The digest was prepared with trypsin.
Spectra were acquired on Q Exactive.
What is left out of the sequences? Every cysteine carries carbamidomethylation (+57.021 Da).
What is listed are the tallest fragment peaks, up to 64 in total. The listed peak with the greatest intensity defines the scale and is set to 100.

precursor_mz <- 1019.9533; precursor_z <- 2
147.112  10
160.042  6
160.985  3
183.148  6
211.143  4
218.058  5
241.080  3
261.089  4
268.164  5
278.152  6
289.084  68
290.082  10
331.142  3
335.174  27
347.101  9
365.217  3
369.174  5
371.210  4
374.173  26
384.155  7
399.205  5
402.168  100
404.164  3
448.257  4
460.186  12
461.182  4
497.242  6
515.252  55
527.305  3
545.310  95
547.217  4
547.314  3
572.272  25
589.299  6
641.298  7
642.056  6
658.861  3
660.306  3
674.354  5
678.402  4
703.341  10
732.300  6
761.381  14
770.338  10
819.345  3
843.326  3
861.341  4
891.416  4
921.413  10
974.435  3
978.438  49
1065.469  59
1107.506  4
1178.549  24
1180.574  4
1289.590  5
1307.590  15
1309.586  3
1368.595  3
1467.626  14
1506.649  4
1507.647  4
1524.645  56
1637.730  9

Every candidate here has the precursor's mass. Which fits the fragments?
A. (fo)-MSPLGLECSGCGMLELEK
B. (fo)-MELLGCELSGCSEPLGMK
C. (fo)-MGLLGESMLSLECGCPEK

Answer: B
Matched b and y ion counts: 2 for A, 23 for B and 5 for C.

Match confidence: high
Marked peaks: 147.112 (y1) | 160.042 (b1) | 183.148 (internal PL-CO) | 211.143 (internal PL) | 218.058 (internal GC) | 261.089 (a2) | 268.164 (internal PLG) | 278.152 (y2) | 289.084 (b2) | 331.142 (internal LGC) | 335.174 (y3) | 347.101 (internal GCE) | 374.173 (a3) | 384.155 (b3-H2O) | 399.205 (internal PLGM) | 402.168 (b3) | 448.257 (y4) | 460.186 (internal LGCE) | 497.242 (b4-H2O) | 515.252 (b4) | 545.310 (y5) | 572.272 (b5) | 674.354 (y6) | 732.300 (b6) | 761.381 (y7) | 843.326 (b7-H2O) | 861.341 (b7) | 921.413 (y8) | 974.435 (b8) | 978.438 (y9) | 1065.469 (y10) | 1178.549 (y11) | 1289.590 (y12-H2O) | 1307.590 (y12) | 1467.626 (y13) | 1524.645 (y14) | 1637.730 (y15)